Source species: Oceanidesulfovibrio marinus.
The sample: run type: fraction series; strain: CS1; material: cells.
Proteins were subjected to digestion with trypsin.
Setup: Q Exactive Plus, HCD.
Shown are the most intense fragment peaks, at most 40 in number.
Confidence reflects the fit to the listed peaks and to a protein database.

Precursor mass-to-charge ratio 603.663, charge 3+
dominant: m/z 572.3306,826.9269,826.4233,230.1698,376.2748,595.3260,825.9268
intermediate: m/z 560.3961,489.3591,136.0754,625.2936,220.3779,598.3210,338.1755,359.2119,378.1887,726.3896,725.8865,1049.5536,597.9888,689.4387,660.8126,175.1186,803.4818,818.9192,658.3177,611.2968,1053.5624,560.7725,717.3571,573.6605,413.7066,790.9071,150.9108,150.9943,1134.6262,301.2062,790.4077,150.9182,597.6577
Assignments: 376.27 y1 +K(+229.16); 489.36 y2 +L; 560.40 y3 +A; 689.44 y4 +E; 803.48 y5 +N; 1134.63 y8 +PAY; 725.89 y10²⁺ +C(+57.02)R; 359.21 b1 +(+229.16)-E; 338.18 b3²⁺ +C(+57.02)R; 560.77 b7²⁺; 625.29 b8²⁺ +E; 660.81 b9²⁺ +A; 717.36 b10²⁺ +L; 658.32 b3-NH3; 378.19 b4-NH3²⁺; 413.71 b5-NH3²⁺; 597.66 precursor-H2O³⁺; 597.99 precursor-NH3³⁺; 136.08 Y immonium; 230.17 whole tag; 598.32 precursor-NH3³⁺ iso1; 726.39 y10²⁺ iso1
Sequence: (+229.16)-EC(+57.02)RPAYNEALK(+229.16)
Confidence: confident
Calculated monoisotopic mass: 1807.9656 Da | Explained intensity: 47% | Cleavages seen: 7 of 10 | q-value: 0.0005 | Organism: Oceanidesulfovibrio marinus